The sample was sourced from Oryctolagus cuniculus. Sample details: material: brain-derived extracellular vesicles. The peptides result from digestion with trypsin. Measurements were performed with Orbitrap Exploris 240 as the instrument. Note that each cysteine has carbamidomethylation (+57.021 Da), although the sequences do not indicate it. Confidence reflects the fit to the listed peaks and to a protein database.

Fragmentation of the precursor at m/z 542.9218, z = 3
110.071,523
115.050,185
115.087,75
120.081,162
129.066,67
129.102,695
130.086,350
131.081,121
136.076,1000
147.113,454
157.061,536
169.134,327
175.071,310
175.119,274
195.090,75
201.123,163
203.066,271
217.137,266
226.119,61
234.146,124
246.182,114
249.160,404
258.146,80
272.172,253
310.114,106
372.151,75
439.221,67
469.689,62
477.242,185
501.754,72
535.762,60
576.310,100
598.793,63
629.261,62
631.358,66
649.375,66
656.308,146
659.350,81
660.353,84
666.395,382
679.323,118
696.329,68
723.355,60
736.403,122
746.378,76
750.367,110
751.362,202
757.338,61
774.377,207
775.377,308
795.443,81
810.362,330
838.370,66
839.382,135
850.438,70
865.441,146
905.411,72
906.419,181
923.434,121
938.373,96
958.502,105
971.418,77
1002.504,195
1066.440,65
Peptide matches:
1. SDIDGHHESFQQVK, 99%
Modifications: none | Chemical formula: C69H103N21O25 | Error: +0.1 ppm | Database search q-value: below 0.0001 | From protein: Spectrin beta chain (SPTB, G1SD01) | Protein positions: 1062-1075 | Organism: Oryctolagus cuniculus | Precursor neutral mass: 1625.744 Da | Order not shown by the fragments: S1-D2, G5-H6, S9-Q12
Interpreted peaks:
110.071,523 <Imm-H>
115.050,185 <unassigned>
115.087,75 <unassigned>
120.081,162 <Imm-F>
129.066,67 <unassigned>
129.102,695 <y1-H2O>
130.086,350 <y1-NH3>
131.081,121 <unassigned>
136.076,1000 <unassigned>
147.113,454 <y1>
157.061,536 <unassigned>
169.134,327 <unassigned>
175.071,310 <a2>
175.119,274 <unassigned>
195.090,75 <unassigned>
201.123,163 <unassigned>
203.066,271 <b2>
217.137,266 <unassigned>
226.119,61 <unassigned>
234.146,124 <unassigned>
246.182,114 <y2>
249.160,404 <unassigned>
258.146,80 <unassigned>
272.172,253 <unassigned>
310.114,106 <DGH internal>
372.151,75 <unassigned>
439.221,67 <unassigned>
469.689,62 <unassigned>
477.242,185 <unassigned>
501.754,72 <y8^2>
535.762,60 <unassigned>
576.310,100 <unassigned>
598.793,63 <y10^2>
629.261,62 <unassigned>
631.358,66 <unassigned>
649.375,66 <unassigned>
656.308,146 <y11^2>
659.350,81 <unassigned>
660.353,84 <unassigned>
666.395,382 <unassigned>
679.323,118 <unassigned>
696.329,68 <unassigned>
723.355,60 <unassigned>
736.403,122 <y6>
746.378,76 <unassigned>
750.367,110 <unassigned>
751.362,202 <unassigned>
757.338,61 <unassigned>
774.377,207 <unassigned>
775.377,308 <unassigned>
795.443,81 <unassigned>
810.362,330 <unassigned>
838.370,66 <unassigned>
839.382,135 <unassigned>
850.438,70 <unassigned>
865.441,146 <y7>
905.411,72 <unassigned>
906.419,181 <unassigned>
923.434,121 <unassigned>
938.373,96 <unassigned>
958.502,105 <unassigned>
971.418,77 <unassigned>
1002.504,195 <y8>
1066.440,65 <unassigned>